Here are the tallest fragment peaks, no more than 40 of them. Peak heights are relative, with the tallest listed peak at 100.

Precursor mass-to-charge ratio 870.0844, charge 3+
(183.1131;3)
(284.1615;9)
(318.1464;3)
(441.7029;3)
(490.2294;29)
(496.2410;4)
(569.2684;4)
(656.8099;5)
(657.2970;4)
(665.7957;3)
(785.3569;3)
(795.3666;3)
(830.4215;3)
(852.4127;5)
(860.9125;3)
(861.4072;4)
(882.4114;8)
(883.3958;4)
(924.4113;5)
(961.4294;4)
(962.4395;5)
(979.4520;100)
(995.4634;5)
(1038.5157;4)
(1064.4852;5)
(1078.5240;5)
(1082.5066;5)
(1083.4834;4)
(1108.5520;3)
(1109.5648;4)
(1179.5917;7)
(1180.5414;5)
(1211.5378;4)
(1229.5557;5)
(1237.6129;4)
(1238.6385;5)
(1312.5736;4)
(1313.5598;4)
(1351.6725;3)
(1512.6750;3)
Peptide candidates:
1. AASGPGPEQEASFTVTVPPSEGSSYR (0.90)
Elemental formula: C112H170N30O42
Calculated mass: 2607.2089 Da
Precursor mass error: +8.6 ppm
Matched intensity: 56%
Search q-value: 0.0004
Species: Homo sapiens
Observed mass: 2607.231 Da
Order not fixed by the main ion series: A1-Q9, A11-F13, T14-T16, P19-E21, G22-R26
Peak labels: y5+ at 569.2684, y8++ +PSE at 441.7029, y9+ +P at 979.4520, y9++ at 490.2294, y10+ +V at 1078.5240, b9+ at 795.3666, b10+ +E at 924.4113, b13+ +ASF at 1229.5557, b13-H2O+ at 1211.5378, b14-H2O+ at 1312.5736, b14-NH3+ at 1313.5598

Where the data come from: The sample originates from Homo sapiens. The sample: material: kidney biopsy, formalin-fixed paraffin-embedded; clinical group: focal segmental glomerulosclerosis (children). The digestion used trypsin. Run on Q Exactive HF, fragmented with HCD.